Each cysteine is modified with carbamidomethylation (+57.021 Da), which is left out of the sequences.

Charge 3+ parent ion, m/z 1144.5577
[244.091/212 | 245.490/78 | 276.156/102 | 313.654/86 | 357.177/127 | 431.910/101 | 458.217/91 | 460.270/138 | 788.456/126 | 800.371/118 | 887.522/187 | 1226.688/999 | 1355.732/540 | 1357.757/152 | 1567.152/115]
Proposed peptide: N(deam)QLTSVGDEGGFAPNFNNNVEPLEVISQAIEK [0.80] or NQ(deam)LTSVGDEGGFAPNFNNNVEPLEVISQAIEK [0.10]
Protein: Enolase (eno, A0AAD1DAR8)
Marked peaks, assuming the first: 244.091 [b2], 276.156 [y2], 357.177 [b3], 458.217 [b4], 460.270 [y4], 788.456 [y7], 887.522 [y8], 1226.688 [y11], 1355.732 [y12]

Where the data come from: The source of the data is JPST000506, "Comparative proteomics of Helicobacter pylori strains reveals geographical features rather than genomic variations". Sample conditions: organism: Helicobacter pylori. The protein sample was treated with trypsin for digestion.